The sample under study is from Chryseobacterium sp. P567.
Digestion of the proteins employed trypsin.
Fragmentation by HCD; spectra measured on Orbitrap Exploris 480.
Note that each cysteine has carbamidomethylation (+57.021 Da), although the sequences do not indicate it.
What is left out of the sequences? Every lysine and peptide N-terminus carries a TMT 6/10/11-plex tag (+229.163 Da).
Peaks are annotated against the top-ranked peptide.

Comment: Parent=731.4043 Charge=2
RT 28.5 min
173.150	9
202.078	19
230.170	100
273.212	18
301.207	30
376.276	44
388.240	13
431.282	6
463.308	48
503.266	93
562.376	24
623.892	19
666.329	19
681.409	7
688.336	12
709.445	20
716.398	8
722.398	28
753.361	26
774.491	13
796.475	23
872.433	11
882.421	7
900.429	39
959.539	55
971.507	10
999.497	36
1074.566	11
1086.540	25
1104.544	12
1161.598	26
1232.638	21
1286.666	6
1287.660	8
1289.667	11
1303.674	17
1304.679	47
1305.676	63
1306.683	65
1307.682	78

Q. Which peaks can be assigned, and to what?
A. 376.276 = y1, 463.308 = y2, 562.376 = y3, 709.445 = y4, 796.475 = y5, 959.539 = y6, 1074.566 = y7, 1161.598 = y8, 301.207 = b1, 388.240 = b2, 503.266 = b3, 666.329 = b4, 753.361 = b5, 900.429 = b6, 999.497 = b7, 882.421 = b6-H2O, 273.212 = a1, 872.433 = a6, 971.507 = a7, 722.398 = p-H2O(2+), 230.170 = cleaved tag

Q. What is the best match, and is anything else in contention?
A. ASDYSFVSK (prob. 99%)